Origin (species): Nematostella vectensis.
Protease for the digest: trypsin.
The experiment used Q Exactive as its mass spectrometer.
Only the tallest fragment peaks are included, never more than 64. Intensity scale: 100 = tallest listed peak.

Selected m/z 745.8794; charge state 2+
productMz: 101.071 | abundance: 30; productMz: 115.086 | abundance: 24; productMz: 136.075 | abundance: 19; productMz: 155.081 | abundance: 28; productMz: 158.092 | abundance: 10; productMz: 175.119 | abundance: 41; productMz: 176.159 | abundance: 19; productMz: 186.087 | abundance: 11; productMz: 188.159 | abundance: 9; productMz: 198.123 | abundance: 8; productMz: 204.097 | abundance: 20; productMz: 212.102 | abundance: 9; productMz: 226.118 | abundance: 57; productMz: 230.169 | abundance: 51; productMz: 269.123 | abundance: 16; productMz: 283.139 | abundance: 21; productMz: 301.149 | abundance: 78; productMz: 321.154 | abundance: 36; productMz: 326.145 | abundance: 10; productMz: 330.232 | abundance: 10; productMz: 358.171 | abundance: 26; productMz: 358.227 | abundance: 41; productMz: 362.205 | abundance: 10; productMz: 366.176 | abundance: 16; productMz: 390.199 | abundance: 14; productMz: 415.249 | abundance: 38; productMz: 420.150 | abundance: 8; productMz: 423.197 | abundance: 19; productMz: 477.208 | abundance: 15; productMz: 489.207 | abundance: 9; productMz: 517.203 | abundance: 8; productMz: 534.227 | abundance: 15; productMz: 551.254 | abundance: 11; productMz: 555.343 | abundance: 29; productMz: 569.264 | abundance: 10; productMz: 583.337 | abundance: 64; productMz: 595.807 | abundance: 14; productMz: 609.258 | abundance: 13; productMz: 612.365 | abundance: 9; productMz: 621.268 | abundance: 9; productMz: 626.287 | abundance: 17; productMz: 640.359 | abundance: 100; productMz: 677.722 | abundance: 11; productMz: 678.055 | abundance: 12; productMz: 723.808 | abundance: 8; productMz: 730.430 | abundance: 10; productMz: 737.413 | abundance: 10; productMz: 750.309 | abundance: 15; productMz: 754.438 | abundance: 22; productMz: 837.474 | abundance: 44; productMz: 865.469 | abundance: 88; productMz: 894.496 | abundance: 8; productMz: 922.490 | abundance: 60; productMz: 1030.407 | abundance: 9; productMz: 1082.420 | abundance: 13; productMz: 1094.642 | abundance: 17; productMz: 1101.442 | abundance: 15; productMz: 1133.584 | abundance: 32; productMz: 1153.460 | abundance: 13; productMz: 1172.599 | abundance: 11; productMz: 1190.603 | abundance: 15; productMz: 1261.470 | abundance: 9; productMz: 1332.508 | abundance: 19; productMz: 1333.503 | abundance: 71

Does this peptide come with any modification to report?
Yes, as follows: a TMT 6/10/11-plex tag on the N-terminus.

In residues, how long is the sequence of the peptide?
Its length is 14 residues.

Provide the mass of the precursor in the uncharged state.
Mass (neutral) 1489.744 Da, computed as (m/z − 1.00728) × 2.

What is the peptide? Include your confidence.
(tmt)-QGPAGPQGPNGPQG (prob. 99%)

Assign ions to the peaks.
101.07 → imm. Q
155.08 → internal GP
186.09 → y2-H2O+
198.12 → internal PQ-CO
204.10 → y2+
212.10 → internal PN
226.12 → internal PQ
230.17 → cleaved tag
269.12 → internal GPN
283.14 → y3-H2O+
301.15 → y3+
326.15 → internal GPNG
330.23 → a1+
358.17 → y4+
358.23 → b1+
366.18 → internal PNGP
415.25 → b2+
551.25 → internal PQGPNG
555.34 → a4+
569.26 → y6+
583.34 → b4+
609.26 → y7-NH3+
612.37 → a5+
626.29 → y7+
640.36 → b5+
737.41 → b6+
837.47 → a7+
865.47 → b7+
894.50 → a8+
922.49 → b8+
1133.58 → b10+
1172.60 → b11-H2O+
1190.60 → b11+

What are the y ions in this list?
y2, y3, y4, y6 and y7.

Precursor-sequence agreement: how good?
A theoretical m/z of 745.8811 puts the error at -2.3 ppm.

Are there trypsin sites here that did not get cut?
Count: 0.

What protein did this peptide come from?
Uncharacterized protein (NEMVEDRAFT_v1g204742, A7S046), residues 1056 to 1069.